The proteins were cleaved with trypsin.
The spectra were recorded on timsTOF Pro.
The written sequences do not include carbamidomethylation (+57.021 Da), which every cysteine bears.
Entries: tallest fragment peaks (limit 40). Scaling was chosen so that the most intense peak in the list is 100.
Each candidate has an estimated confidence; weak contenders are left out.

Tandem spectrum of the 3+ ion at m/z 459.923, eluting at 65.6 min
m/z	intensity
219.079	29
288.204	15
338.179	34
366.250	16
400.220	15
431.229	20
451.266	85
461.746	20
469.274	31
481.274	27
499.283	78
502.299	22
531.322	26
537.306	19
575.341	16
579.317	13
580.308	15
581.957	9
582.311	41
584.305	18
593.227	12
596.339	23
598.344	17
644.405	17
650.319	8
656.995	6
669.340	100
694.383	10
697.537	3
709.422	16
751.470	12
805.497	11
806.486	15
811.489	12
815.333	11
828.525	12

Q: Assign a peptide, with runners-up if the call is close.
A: DGVKVPISMIYR (0.99)

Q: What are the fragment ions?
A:
338.18	y2
451.27	y3
582.31	y4
669.34	y5
400.22	b4
499.28	b5
596.34	b6
709.42	b7
431.23	y7-H2O++
481.27	b5-H2O
579.32	b6-NH3
219.08	internal-SM

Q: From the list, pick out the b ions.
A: b4, b5, b6 and b7.

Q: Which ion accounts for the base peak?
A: The peak at m/z 669.340 is assigned to y5, which represents the last 5 residues (SMIYR), charge 1+.